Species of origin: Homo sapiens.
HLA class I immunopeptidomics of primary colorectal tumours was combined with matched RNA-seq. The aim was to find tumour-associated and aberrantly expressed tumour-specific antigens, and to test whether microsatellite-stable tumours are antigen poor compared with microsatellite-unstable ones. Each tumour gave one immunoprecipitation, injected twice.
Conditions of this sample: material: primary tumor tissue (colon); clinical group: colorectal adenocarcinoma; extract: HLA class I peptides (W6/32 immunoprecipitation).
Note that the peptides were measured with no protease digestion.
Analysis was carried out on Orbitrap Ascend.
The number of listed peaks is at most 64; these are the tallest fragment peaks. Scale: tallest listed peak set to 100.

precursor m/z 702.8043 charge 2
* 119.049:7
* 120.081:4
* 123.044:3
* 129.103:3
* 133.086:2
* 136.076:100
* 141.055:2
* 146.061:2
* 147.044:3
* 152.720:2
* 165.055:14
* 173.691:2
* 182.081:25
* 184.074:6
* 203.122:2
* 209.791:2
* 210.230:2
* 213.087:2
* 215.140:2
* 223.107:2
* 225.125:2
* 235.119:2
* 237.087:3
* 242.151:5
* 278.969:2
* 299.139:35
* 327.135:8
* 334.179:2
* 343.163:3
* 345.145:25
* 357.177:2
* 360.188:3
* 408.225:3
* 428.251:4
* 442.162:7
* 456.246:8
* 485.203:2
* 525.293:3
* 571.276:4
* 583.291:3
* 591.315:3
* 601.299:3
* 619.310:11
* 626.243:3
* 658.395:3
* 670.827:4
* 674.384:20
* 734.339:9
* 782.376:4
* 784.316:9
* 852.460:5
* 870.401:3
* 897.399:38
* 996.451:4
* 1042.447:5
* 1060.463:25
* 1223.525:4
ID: YYDPSTGIYYY 99%
Elemental formula: C69H85N11O21
Calculated monoisotopic mass: 1403.5921 Da
Precursor error: +1.4 ppm
Share of listed intensity explained: 67%
Cleavages seen: 7 of 10
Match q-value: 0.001
Taxon: Homo sapiens
Observed mass: 1403.594 Da
Ion assignments:
* 119.049:7 [?]
* 120.081:4 [?]
* 123.044:3 [?]
* 129.103:3 [?]
* 133.086:2 [?]
* 136.076:100 [immonium Y]
* 141.055:2 [?]
* 146.061:2 [?]
* 147.044:3 [?]
* 152.720:2 [?]
* 165.055:14 [?]
* 173.691:2 [?]
* 182.081:25 [y1]
* 184.074:6 [?]
* 203.122:2 [?]
* 209.791:2 [?]
* 210.230:2 [?]
* 213.087:2 [internal-DP]
* 215.140:2 [?]
* 223.107:2 [?]
* 225.125:2 [?]
* 235.119:2 [?]
* 237.087:3 [?]
* 242.151:5 [?]
* 278.969:2 [?]
* 299.139:35 [a2]
* 327.135:8 [b2]
* 334.179:2 [internal-GIY]
* 343.163:3 [internal-PSTG]
* 345.145:25 [y2]
* 357.177:2 [?]
* 360.188:3 [?]
* 408.225:3 [?]
* 428.251:4 [?]
* 442.162:7 [b3]
* 456.246:8 [internal-PSTGI]
* 485.203:2 [?]
* 525.293:3 [?]
* 571.276:4 [?]
* 583.291:3 [?]
* 591.315:3 [?]
* 601.299:3 [?]
* 619.310:11 [internal-PSTGIY]
* 626.243:3 [b5]
* 658.395:3 [?]
* 670.827:4 [?]
* 674.384:20 [?]
* 734.339:9 [?]
* 782.376:4 [?]
* 784.316:9 [b7]
* 852.460:5 [?]
* 870.401:3 [?]
* 897.399:38 [b8]
* 996.451:4 [?]
* 1042.447:5 [b9-H2O]
* 1060.463:25 [b9]
* 1223.525:4 [b10]